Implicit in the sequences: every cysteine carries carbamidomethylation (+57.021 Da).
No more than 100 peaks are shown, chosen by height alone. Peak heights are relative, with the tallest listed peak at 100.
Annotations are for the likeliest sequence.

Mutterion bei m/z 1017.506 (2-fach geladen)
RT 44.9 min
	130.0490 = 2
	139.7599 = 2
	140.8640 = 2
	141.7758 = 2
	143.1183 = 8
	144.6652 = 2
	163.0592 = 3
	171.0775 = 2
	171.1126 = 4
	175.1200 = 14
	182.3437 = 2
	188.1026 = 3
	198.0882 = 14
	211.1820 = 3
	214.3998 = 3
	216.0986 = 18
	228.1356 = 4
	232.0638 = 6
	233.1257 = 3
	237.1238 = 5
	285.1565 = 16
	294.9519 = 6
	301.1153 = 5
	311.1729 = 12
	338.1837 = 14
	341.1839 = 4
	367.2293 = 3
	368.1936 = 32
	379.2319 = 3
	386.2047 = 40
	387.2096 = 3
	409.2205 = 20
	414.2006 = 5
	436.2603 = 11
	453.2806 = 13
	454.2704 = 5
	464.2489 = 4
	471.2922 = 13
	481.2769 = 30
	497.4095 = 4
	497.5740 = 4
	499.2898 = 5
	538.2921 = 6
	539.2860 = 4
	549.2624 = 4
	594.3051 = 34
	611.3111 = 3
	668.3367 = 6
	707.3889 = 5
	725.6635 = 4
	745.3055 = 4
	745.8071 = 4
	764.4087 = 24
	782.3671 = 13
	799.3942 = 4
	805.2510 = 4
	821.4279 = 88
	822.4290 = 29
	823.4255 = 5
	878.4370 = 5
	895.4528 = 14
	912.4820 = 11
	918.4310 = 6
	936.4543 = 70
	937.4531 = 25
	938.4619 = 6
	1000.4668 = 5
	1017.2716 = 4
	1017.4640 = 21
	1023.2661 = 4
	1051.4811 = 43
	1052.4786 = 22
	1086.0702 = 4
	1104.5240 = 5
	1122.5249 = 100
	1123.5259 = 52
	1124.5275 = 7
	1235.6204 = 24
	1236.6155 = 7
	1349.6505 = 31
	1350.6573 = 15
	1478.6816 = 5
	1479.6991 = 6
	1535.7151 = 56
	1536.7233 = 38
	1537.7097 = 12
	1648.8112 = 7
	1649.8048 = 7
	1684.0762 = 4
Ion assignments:
mz,ion
143.12,a2
171.11,b2
175.12,y1
188.10,internal NT-CO
198.09,internal NT-H2O
216.10,internal NT
228.14,internal IN
285.16,b3
301.12,internal GEN
338.18,y2
368.19,b4-H2O
386.20,b4
387.21,b4 isotope
409.22,y3
414.20,internal LGEN
471.29,a5
481.28,b5-H2O
499.29,b5
538.29,b6-H2O
539.29,b6-NH3
594.31,y5
668.34,b7-NH3
707.39,y6
764.41,y7
782.37,b8-NH3
799.39,b8
821.43,y8
822.43,y8 isotope
823.43,y8 2nd isotope
895.45,b9-NH3
912.48,b9
936.45,y9
937.45,y9 isotope
938.46,y9 2nd isotope
1051.48,y10
1052.48,y10 isotope
1104.52,y11-H2O
1122.52,y11
1123.53,y11 isotope
1124.53,y11 2nd isotope
1235.62,y12
1236.62,y12 isotope
1349.65,y13
1350.66,y13 isotope
1478.68,y14
1479.70,b16-H2O
1535.72,y15
1536.72,y15 isotope
1648.81,y16
1649.80,y16 isotope
Possible sequences:
1) GINTLGENIADN(deam)GGLGQAYR (confidence 0.99)
Bond coverage: 17 of 19 | Neutral mass: 2032.997 Da | Order not shown by the fragments: G1-I2, G16-Q17

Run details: organism=Homo sapiens. Tandem mass spectra were obtained by HCD.